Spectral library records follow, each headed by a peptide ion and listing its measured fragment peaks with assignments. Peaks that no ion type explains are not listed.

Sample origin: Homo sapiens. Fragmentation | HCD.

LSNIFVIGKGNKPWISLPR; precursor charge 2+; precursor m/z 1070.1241
(120.080,0.38) F immonium
(173.127,0.16) a2
(272.169,0.25) y2
(315.164,0.37) b3
(400.252,0.24) a4
(428.247,0.24) b4
(462.231,0.08) internal SNIF
(472.286,0.21) y4
(575.315,0.21) b5
(657.357,0.16) b6-NH3
(674.384,0.26) b6
(733.427,0.17) y13^2
(868.497,0.52) y7
(1061.106,0.19) parent-H2O^2
(1061.599,0.28) parent-NH3^2
(1167.655,0.63) y10
(1295.757,0.18) y11
(1352.768,1.00) y12
(1465.852,0.61) y13
(1564.924,0.19) y14
Est. probability: 99%